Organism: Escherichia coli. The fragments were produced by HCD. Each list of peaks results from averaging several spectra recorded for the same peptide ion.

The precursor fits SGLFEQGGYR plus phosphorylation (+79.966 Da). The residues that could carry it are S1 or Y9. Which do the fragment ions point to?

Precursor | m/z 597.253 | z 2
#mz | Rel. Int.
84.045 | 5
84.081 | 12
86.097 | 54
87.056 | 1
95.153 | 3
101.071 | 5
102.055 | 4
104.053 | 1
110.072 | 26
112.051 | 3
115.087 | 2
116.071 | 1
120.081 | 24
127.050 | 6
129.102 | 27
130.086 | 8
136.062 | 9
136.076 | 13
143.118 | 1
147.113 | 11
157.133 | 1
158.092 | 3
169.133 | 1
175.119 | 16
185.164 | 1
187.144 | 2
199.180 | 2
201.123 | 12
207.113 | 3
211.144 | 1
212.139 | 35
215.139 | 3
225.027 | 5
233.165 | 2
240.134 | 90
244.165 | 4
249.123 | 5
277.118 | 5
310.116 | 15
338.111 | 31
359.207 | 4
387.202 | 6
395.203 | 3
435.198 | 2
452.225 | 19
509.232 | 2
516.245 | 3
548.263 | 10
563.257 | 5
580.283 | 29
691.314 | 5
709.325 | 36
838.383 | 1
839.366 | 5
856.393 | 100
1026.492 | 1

The modification lies on S1, hence S[Phospho]GLFEQGGYR. Supporting ion data: b3 at 338.111, y6 at 709.325 and y7 at 856.393. Fit: S1, not Y9.

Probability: 99%
Marked peaks:
y1 175.12
y3 395.20
y4 452.23
y5 580.28
y6 709.33
y7 856.39
y9 1026.49
b2 225.03
b3 338.11
y1-NH3 158.09
y4-NH3 435.20
y5-NH3 563.26
y6-H2O 691.31
y7-H2O 838.38
y7-NH3 839.37
b2-H3PO4 127.05
b3-H3PO4 240.13
b4-H3PO4 387.20
b5-H3PO4 516.25
a3 310.12
parent-H3PO4^2+ 548.26
internal-FE-CO 249.12
internal-FE 277.12
E-H2O immonium 84.05
L/I immonium 86.10
Q immonium 101.07
E immonium 102.06
F immonium 120.08
Y immonium 136.08